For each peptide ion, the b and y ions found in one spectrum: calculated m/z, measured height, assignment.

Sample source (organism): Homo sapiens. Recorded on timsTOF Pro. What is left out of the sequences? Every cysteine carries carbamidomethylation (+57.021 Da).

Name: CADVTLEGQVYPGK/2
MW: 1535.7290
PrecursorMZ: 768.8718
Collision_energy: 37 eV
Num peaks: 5
347.102 99 b3
464.250 82 y4
563.319 100 y5
748.399 43 y7
877.441 50 y8

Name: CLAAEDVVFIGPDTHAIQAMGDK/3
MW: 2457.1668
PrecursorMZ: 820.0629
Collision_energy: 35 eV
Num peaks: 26
274.122 37 b2
345.159 32 b3
416.196 15 b4
450.202 57 y4
485.742 42 y9++
521.239 67 y5
536.266 45 y10++
545.239 43 b5
642.306 100 y12++
649.297 48 y6
660.266 49 b6
670.817 47 y13++
727.359 64 y14++
759.334 42 b7
762.381 39 y7
833.419 35 y8
850.427 46 y16++
858.403 52 b8
970.477 26 y9
1005.471 50 b9
1021.996 72 y19++
1057.515 75 y20++
1093.033 31 y21++
1118.555 21 b10
1272.629 27 b12
1340.626 33 y13

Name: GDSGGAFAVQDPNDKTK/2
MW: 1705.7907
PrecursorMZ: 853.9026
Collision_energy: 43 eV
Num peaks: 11
592.236 70 b7
663.273 85 b8
702.378 100 y6
762.342 85 b9
817.405 71 y7
890.400 38 b10
945.464 66 y8
1005.427 21 b11
1044.532 21 y9
1115.569 65 y10
1262.638 23 y11

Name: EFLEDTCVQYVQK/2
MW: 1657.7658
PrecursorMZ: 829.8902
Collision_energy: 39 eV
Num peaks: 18
275.171 57 y2
277.118 66 b2
374.240 20 y3
390.202 46 b3
519.245 61 b4
537.303 98 y4
634.272 61 b5
665.362 95 y5
735.320 61 b6
764.430 52 y6
895.350 89 b7
924.461 95 y7
994.419 64 b8
1025.508 47 y8
1122.477 33 b9
1140.535 94 y9
1269.578 44 y10
1382.662 100 y11

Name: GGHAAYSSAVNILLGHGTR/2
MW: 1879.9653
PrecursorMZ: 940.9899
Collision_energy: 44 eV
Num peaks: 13
323.146 93 b4
333.188 29 y3
394.183 72 b5
557.247 39 b6
640.353 40 y6
644.279 41 b7
753.437 36 y7
901.416 39 b10
980.564 13 y9
1015.459 24 b11
1079.632 100 y10
1150.669 7 y11
1324.733 69 y13

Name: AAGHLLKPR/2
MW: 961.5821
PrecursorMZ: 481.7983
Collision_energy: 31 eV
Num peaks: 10
337.162 29 b4
400.267 27 y3
450.246 27 b5
513.351 60 y4
563.330 13 b6
626.435 100 y5
691.425 27 b7
763.494 14 y6
820.515 21 y7
891.552 20 y8

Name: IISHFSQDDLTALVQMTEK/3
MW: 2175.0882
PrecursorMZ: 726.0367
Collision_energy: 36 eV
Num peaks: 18
407.216 24 b7++
451.266 36 b4
508.244 70 y4
522.243 76 b9++
578.785 58 b10++
598.335 25 b5
629.309 73 b11++
636.302 32 y5
685.367 56 b6
735.371 100 y6
813.425 48 b7
848.455 36 y7
919.492 39 y8
928.452 22 b8
975.467 27 y17++
1020.539 64 y9
1043.479 42 b9
1156.563 16 b10

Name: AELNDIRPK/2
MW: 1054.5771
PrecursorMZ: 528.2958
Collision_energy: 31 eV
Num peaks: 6
400.267 46 y3
513.351 46 y4
628.378 32 y5
742.421 100 y6
855.505 55 y7
984.547 43 y8

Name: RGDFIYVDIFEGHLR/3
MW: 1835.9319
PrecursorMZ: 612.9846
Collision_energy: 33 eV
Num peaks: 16
329.157 32 b3
425.262 24 y3
476.225 36 b4
482.283 58 y4
589.309 100 b5
611.326 48 y5
752.373 32 b6
758.394 44 y6
812.412 22 y13++
851.441 53 b7
871.478 23 y7
966.468 75 b8
986.505 18 y8
1079.552 22 b9
1085.574 18 y9
1248.637 30 y10